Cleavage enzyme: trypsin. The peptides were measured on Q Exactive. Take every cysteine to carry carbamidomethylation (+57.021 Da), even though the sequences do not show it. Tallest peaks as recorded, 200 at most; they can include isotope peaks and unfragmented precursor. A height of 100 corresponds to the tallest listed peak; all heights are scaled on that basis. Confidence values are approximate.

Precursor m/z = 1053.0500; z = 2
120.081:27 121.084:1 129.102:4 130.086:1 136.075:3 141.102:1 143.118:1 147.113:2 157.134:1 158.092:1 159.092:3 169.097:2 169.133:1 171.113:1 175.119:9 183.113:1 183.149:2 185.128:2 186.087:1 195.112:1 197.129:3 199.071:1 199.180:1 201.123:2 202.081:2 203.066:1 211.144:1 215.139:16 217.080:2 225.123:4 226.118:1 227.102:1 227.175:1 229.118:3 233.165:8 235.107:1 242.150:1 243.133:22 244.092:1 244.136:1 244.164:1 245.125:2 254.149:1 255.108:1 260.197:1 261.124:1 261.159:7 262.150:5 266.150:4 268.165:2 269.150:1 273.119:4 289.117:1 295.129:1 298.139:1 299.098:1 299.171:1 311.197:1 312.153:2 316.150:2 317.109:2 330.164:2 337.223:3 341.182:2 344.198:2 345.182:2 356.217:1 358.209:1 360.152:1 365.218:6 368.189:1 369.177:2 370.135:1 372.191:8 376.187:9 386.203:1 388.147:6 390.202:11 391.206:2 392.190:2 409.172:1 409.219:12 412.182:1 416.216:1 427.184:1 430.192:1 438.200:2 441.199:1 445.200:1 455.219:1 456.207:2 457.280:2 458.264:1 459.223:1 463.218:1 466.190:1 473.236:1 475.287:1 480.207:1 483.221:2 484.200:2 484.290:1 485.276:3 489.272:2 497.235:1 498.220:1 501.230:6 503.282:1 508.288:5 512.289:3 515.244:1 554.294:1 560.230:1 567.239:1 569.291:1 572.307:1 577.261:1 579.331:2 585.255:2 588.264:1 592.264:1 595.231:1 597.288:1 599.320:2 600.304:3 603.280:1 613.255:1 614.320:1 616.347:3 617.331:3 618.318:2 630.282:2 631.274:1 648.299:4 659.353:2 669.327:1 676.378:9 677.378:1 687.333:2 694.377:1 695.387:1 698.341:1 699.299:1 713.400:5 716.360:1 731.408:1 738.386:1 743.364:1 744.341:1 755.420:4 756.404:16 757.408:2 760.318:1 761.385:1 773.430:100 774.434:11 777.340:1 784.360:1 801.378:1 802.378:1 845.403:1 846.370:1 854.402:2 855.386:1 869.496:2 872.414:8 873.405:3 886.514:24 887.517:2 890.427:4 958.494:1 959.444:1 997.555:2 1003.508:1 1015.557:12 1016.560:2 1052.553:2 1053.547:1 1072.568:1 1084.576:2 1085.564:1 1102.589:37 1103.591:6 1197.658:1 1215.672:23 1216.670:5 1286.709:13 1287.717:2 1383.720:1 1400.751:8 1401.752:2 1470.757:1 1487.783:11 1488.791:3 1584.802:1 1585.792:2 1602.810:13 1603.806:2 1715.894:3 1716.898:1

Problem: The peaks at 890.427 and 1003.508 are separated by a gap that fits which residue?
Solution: The step is 113.081; leucine or isoleucine (L/I) has residue mass 113.084 and matches it.

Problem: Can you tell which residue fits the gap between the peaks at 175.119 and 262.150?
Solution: Subtraction gives 87.031, which matches the residue mass of serine (S) (87.032).

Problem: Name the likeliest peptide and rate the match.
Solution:
1. ELFLDSNALSELPPAVFSR | 0.99

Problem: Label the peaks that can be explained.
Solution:
120.081	F immonium
121.084	F immonium M+1
141.102	int PA-CO
143.118	int AV-CO
157.134	int AL-CO
158.092	y1-NH3
169.097	int PA
171.113	int AV
175.119	y1
183.113	int LS-H2O
183.149	int LP-CO
185.128	int AL
186.087	int NA
195.112	int PP
199.071	int SE-H2O
201.123	int LS
202.081	int SN
203.066	int DS
211.144	int LP
215.139	a2
217.080	int SE
225.123	b2-H2O
229.118	int LD
233.165	int LF-CO
235.107	int FS
243.133	b2
244.136	b2 M+1
245.125	y2-NH3
255.108	int SNA-H2O
261.159	int LF
262.150	y2
266.150	int PPA
268.165	int PAV
273.119	int SNA
298.139	int LDS-H2O
299.098	int DSN-H2O
299.171	int NAL
312.153	int LSE-H2O
316.150	int LDS
317.109	int DSN
330.164	int LSE
365.218	int PPAV
372.191	b3-H2O
376.187	int FLD
386.203	int SNAL
388.147	int DSNA
390.202	b3
391.206	y3-H2O
392.190	y3-NH3
409.219	y3
430.192	int LDSN
463.218	int FLDS
485.276	b4-H2O
489.272	int LFLD
503.282	b4
508.288	y4
512.289	int PPAVF
579.331	y5
599.320	int PPAVFS
600.304	b5-H2O
618.318	b5
659.353	y6-NH3
676.378	y6
677.378	y6 M+1
687.333	b6-H2O
755.420	y7-H2O
756.404	y7-NH3
757.408	y7-NH3 M+1
773.430	y7
774.434	y7 M+1
801.378	b7-H2O
802.378	b7-H2O M+1
872.414	b8-H2O
873.405	b8-NH3
886.514	y8
887.517	y8 M+1
890.427	b8
997.555	y9-H2O
1003.508	b9
1015.557	y9
1016.560	y9 M+1
1084.576	y10-H2O
1085.564	y10-NH3
1102.589	y10
1103.591	y10 M+1
1197.658	y11-H2O
1215.672	y11
1216.670	y11 M+1
1286.709	y12
1287.717	y12 M+1
1383.720	y13-NH3
1400.751	y13
1401.752	y13 M+1
1470.757	y14-NH3
1487.783	y14
1488.791	y14 M+1
1584.802	y15-H2O
1585.792	y15-NH3
1602.810	y15
1603.806	y15 M+1
1715.894	y16
1716.898	y16 M+1

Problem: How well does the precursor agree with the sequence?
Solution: Error in ppm: +0.7 (calculated m/z 1053.0493).